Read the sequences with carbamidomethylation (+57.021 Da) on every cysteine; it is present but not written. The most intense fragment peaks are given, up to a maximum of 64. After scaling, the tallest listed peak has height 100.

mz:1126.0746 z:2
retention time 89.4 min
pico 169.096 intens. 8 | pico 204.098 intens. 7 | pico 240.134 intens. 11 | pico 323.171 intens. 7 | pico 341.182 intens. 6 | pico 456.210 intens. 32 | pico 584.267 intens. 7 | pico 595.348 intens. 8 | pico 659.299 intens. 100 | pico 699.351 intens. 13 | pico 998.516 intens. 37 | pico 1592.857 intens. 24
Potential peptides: {"LWKDCPVVPIDVAVPAATDQG": "60%"}
Neutral mass: 2250.135 Da
Interpreted peaks:
169.096  int PA
204.098  y2
240.134  int PAA
341.182  int PAAT
456.210  int PAATD
584.267  int PAATDQ
595.348  int PIDVAV
659.299  y7
998.516  b8
1592.857  b14

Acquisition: This sample is of Microbacterium sp. origin. Recorded for this sample: strain: HG3. enzyme=trypsin. The mass spectrometer used for acquisition was Q Exactive HF.